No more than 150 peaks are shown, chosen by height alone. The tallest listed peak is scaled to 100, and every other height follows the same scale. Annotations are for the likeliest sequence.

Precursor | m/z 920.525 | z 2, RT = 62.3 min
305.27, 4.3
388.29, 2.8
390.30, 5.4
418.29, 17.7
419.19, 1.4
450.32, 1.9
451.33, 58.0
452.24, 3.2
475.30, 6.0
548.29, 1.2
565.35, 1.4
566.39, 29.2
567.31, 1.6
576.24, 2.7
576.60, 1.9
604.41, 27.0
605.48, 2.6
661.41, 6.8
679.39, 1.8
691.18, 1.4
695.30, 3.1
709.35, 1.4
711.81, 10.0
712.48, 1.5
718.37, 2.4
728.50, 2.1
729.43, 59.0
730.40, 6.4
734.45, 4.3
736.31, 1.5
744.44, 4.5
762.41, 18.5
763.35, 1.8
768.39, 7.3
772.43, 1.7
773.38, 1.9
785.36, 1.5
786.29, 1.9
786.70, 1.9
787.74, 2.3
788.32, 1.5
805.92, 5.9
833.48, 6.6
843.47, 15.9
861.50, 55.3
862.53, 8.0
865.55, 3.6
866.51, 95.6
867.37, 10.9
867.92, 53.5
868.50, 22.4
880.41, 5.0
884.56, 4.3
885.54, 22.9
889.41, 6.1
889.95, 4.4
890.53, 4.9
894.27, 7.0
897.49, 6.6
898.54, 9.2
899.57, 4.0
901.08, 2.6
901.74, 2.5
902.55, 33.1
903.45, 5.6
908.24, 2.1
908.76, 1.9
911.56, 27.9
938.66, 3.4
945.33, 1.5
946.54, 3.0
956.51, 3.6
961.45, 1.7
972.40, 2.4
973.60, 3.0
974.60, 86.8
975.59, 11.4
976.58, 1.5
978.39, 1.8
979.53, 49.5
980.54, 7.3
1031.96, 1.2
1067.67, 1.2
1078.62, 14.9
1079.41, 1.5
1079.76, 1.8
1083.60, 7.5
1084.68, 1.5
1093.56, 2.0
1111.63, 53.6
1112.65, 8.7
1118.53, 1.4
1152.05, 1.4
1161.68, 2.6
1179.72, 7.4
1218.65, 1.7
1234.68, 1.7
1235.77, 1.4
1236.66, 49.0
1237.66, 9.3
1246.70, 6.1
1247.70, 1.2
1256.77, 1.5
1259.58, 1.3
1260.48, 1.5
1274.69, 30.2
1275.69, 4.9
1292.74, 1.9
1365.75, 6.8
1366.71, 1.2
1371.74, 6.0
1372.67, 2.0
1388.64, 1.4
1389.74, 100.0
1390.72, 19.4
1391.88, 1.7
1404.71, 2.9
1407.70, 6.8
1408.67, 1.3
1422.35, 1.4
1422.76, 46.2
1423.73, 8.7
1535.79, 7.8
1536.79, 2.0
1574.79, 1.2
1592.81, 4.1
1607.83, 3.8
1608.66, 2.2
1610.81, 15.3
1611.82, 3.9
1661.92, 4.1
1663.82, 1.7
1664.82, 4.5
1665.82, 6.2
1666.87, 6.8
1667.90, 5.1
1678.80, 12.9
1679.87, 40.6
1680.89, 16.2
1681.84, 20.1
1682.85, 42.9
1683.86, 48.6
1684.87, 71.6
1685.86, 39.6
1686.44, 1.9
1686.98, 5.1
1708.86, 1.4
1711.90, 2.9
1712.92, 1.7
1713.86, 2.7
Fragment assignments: {"451.33": "y1+", "566.39": "y2+", "729.43": "y3+", "866.51": "y4+", "979.53": "y5+", "1078.62": "y6+", "1179.72": "y7+", "1236.66": "y8+", "1365.75": "y9+", "1422.76": "y10+", "711.81": "y10++", "418.29": "b1+", "475.30": "b2+", "604.41": "b3+", "661.41": "b4+", "762.41": "b5+", "861.50": "b6+", "974.60": "b7+", "1111.63": "b8+", "1274.69": "b9+", "1389.74": "b10+", "1161.68": "y7-H2O+", "1404.71": "y10-H2O+", "744.44": "b5-H2O+", "843.47": "b6-H2O+", "956.51": "b7-H2O+", "1093.56": "b8-H2O+", "1371.74": "b10-H2O+", "390.30": "a1+", "734.45": "a5+", "833.48": "a6+", "1246.70": "a9+", "911.56": "prec-H2O++", "419.19": "b1+ M+1", "452.24": "y1+ M+1", "567.31": "y2+ M+1", "605.48": "b3+ M+1", "730.40": "y3+ M+1", "763.35": "b5+ M+1", "862.53": "b6+ M+1", "867.37": "y4+ M+1", "975.59": "b7+ M+1", "980.54": "y5+ M+1", "1112.65": "b8+ M+1", "1237.66": "y8+ M+1", "1275.69": "b9+ M+1", "1366.71": "y9+ M+1", "1372.67": "b10-H2O+ M+1", "1390.72": "b10+ M+1", "1423.73": "y10+ M+1"}
Best candidate: [TMTpro]-LGEGTVIHYDK[TMTpro] (0.99)
PTMs: a TMTpro tag on the N-terminus and a TMTpro tag on K11 | Theoretical neutral mass: 1839.0387 Da | Cleavages seen: 10 of 10 | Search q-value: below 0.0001 | From protein: Ferredoxin reductase (KY5_2526c, A0A291Q7Y9) | Taxon: Streptomyces formicae | Neutral mass: 1839.035 Da | Residues whose order the peaks leave open: none

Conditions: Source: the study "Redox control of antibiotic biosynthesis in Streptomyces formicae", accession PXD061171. The sample was prepared from Streptomyces formicae. Sample conditions: material: whole-cell biomass; medium: SFM agar; time: 5 days growth. Digest: trypsin. The measurements used Orbitrap Eclipse as the mass spectrometer and CID for fragmentation. Fragment tolerance: 0.5 m/z.